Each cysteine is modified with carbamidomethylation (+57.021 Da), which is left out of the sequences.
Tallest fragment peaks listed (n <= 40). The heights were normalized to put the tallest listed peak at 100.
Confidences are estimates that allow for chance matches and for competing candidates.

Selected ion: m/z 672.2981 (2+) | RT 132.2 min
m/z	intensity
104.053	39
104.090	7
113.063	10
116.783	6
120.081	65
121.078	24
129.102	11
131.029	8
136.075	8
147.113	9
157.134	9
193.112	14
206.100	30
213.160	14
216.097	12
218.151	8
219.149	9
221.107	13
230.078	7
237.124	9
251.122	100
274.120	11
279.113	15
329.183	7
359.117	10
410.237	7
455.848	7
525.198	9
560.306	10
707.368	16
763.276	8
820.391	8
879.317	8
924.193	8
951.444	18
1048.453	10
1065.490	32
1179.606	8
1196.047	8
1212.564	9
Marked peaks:
mz,ion
147.113,y1 +K
218.151,y2 +A
560.306,y5 +NDI
707.368,y6 +F
951.444,y8 +DE
1065.490,y9 +N
1212.564,y10 +F
279.113,b2 +MF
129.102,y1-H2O
1048.453,y9-NH3
251.122,a2
230.078,internal-ND
104.053,imm. M
120.081,imm. F
Suggested sequence: MFNDEFNDIAK (confidence 0.99)
Modified residues: none
Chemical formula: C59H86N14O20S
Share of listed intensity explained: 56%
Cleavages seen: 7 of 10
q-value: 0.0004
From protein: GST C-terminal domain-containing protein (LOC112291309, A0A7I4ASA6)
Residues: 408-418
Stretches of unproven order: D4-E5, N7-I9

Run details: Source organism: Physcomitrium patens. The sample: material: protonema; treatment: high light; time: 1 h; mixed genotypes: wild type background (plastid roGFP2 sensor line) and gr1 knockout. The proteins underwent trypsin digestion. Instrument used: Q Exactive. Fragmentation used: HCD.